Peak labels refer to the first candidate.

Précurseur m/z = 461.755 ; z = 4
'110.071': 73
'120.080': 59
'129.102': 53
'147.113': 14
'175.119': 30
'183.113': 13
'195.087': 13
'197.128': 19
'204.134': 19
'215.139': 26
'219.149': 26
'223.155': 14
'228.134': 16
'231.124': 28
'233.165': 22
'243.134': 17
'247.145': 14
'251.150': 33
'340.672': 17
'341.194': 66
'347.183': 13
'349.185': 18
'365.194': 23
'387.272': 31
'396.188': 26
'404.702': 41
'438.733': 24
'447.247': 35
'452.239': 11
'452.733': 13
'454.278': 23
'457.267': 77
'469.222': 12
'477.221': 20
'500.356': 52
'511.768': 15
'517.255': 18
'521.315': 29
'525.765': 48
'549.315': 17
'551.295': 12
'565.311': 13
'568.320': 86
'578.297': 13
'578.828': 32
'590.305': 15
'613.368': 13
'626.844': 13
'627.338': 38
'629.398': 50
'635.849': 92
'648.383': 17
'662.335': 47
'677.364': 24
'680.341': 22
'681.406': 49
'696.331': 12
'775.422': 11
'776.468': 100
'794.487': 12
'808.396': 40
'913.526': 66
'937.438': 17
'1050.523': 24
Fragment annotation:
m/z 110.071: H immonium
m/z 129.102: y1-H2O
m/z 147.113: y1
m/z 204.134: y2
m/z 223.155: a2
m/z 251.150: b2
m/z 340.672: b6(2+)
m/z 341.194: y3
m/z 365.194: NIH internal
m/z 396.188: b7-NH3(2+)
m/z 404.702: b7(2+)
m/z 452.239: b8-H2O(2+)
m/z 452.733: b8-NH3(2+)
m/z 454.278: y4
m/z 517.255: b9-NH3(2+)
m/z 525.765: b9(2+)
m/z 551.295: y5-NH3
m/z 565.311: b5
m/z 568.320: y5
m/z 680.341: b6
m/z 681.406: y6
m/z 794.487: y7
m/z 808.396: b7
m/z 1050.523: b9
Best hit: HLKADDQIEIINIHGK, 99%
Calculated monoisotopic mass: 1842.9952 Da
Explained intensity: 39%
Backbone bonds with an ion: 11 of 15
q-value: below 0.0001
Measured neutral mass: 1842.991 Da
Probable second peptide in the scan: INDKHFEIIVR (3+, m/z 461.93): y1 175.119, b2 228.134, y3 387.272, y4 500.356, y5 629.398, y6 776.468, y7 913.526

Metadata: Source species: Prevotella intermedia ATCC 25611 = DSM 20706. Recorded for this sample: strain: ATCC 25611; medium: brain-heart infusion and tryptic soy broth with hemin, vitamin K and cysteine; time: 24 h growth. Enzyme: trypsin. The peptides were measured on Orbitrap Fusion Lumos.